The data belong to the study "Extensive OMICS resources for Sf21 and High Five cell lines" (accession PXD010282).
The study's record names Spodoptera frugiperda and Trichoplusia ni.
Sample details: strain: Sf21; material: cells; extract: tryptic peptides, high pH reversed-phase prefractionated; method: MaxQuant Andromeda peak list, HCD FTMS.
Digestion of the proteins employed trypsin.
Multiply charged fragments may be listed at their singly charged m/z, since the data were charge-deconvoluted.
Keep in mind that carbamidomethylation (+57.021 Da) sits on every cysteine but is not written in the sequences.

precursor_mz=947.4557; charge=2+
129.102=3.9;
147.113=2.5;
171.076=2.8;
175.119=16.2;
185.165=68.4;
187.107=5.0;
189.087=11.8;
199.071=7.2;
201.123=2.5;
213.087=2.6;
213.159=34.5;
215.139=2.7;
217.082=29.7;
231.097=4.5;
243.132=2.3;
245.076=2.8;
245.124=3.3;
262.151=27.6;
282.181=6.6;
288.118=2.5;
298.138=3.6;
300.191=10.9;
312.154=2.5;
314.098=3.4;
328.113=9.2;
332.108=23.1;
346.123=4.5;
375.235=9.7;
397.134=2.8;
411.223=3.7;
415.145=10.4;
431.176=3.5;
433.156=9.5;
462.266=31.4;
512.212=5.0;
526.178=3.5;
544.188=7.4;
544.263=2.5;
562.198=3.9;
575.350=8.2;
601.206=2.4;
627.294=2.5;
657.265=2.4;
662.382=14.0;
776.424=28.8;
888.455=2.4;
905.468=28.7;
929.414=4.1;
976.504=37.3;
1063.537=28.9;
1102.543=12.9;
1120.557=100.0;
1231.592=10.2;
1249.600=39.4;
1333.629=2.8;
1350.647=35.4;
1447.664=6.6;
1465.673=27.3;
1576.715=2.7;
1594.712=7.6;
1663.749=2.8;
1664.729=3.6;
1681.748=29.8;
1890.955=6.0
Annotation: 175.119 y1 +R | 262.151 y2 +S | 375.235 y3 +I | 462.266 y4 +S | 575.350 y5 +L | 662.382 y6 +S | 776.424 y7 +N | 905.468 y8 +E | 976.504 y9 +A | 1063.537 y10 +S | 1120.557 y11 +G | 1249.600 y12 +E | 1350.647 y13 +T | 1465.673 y14 +D | 1594.712 y15 +E | 1681.748 y16 +S | 213.159 b2 +LV | 300.191 b3 +S | 544.263 b5 +ED | 245.124 y2-NH3 | 1102.543 y11-H2O | 1231.592 y12-H2O | 1333.629 y13-NH3 | 1447.664 y14-H2O | 1576.715 y15-H2O | 1663.749 y16-H2O | 1664.729 y16-NH3 | 282.181 b3-H2O | 411.223 b4-H2O | 627.294 b6-H2O | 185.165 a2 | 187.107 internal VS | 189.087 internal SE-CO | 199.071 internal SE-H2O | 201.123 internal SL | 213.087 internal TE-H2O | 217.082 internal SE | 231.097 internal TE | 245.076 internal ED | 288.118 internal TEG | 314.098 internal SED-H2O | 328.113 internal EDT-H2O | 332.108 internal SED | 346.123 internal EDT | 431.176 internal VSED | 433.156 internal SEDT
Candidates, best first:
  LVSEDTEGSAENSLSISR (confident, 99%)
Theoretical neutral mass: 1892.8963 Da
Backbone bonds with an ion: 16 of 17
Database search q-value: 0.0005
Measured neutral mass: 1892.897 Da